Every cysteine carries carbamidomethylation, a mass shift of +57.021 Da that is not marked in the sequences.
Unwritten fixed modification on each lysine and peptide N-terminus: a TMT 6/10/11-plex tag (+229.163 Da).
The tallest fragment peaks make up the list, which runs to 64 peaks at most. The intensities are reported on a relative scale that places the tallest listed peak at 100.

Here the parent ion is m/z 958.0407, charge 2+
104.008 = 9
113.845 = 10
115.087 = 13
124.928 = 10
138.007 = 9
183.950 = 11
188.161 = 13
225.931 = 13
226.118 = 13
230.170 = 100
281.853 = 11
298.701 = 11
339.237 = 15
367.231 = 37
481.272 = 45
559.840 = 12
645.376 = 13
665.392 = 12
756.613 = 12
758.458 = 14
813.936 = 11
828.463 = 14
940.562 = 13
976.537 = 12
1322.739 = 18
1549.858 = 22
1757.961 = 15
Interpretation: HNIAYFPQIVSVAAR
Assignment confidence: fairly confident, 90%
Alternative assignments: -
Modified residues: only the fixed ones | Molecular formula: C86[13C]4H140N23[15N]O22 | Calculated mass: 1914.0679 Da | Precursor mass error: -0.5 ppm | Cleavages seen: 5 of 14 | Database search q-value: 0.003 | Taxon: Homo sapiens | Observed mass: 1914.067 Da
Ions assigned:
mz,ion
230.17,cleaved tag
339.24,a1
367.23,b1
481.27,b2
665.39,b4
828.46,b5
940.56,y9

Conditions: Taxon: Homo sapiens. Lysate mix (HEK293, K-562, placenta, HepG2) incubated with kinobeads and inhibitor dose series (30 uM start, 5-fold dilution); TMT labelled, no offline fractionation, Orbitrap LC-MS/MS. Experimental condition: material: lysate mix of HEK293, K-562, HepG2 cells and placenta; method: kinobeads pull-down, TMT labelled. Digestion: trypsin.